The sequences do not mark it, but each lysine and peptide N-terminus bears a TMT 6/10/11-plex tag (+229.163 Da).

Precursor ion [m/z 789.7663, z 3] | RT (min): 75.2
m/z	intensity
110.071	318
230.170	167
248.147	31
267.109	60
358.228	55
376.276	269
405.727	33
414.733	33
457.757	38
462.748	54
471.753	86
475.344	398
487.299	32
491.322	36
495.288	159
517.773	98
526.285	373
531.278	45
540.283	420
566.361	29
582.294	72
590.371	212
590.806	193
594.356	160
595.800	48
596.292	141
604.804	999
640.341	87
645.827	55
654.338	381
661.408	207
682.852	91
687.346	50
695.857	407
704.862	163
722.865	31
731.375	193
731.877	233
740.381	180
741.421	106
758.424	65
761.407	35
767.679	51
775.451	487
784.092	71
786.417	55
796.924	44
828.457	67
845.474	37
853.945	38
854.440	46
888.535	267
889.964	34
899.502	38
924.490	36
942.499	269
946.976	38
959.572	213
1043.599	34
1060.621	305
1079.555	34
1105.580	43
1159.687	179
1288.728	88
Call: GAHVFSNHEVTAINADVK (near certain)
Mods: only the fixed ones
Molecular formula: C99[13C]8H169N27[15N]2O31
Theoretical neutral mass: 2366.2748 Da
Precursor error: +0.9 ppm
Explained intensity: 85%
Bond coverage: 16 of 17
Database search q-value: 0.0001
Neutral mass: 2366.277 Da
Labelled peaks:
604.804  b(9)^2
775.451  y(5)
540.283  b(8)^2
695.857  b(11)-18^2
475.344  y(2)
654.338  b(10)^2
110.071  imm(H)
1060.621  y(8)
942.499  b(7)
376.276  y(1)
888.535  y(6)
731.877  b(12)-18^2 iso1
959.572  y(7)
590.371  y(3)
661.408  y(4)
731.375  b(12)-18^2
740.381  b(12)^2
1159.687  y(9)
230.170  tag ion
704.862  b(11)^2
594.356  b(4)
495.288  b(3)
596.292  b(9)-17^2
741.421  b(5)
1288.728  y(10)
471.753  b(7)^2
784.092  precursor-17^3
828.457  b(6)
758.424  y(5)-17
267.109  internal-HE
645.827  b(10)-17^2
358.228  b(2)
462.748  b(7)-18^2
595.800  b(9)-18^2
854.440  b(14)^2 iso1
531.278  b(8)-18^2
796.924  b(13)^2
853.945  b(14)^2
946.976  b(16)^2
924.490  b(7)-18
1079.555  b(8)
1043.599  y(8)-17
405.727  b(6)-18^2
414.733  b(6)^2
248.147  b(3)^2
566.361  a(4)

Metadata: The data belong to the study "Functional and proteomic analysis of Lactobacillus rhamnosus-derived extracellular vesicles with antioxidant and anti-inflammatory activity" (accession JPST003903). The sample under study is from Lacticaseibacillus rhamnosus. Proteins were digested with trypsin. Fragment ions were generated by HCD.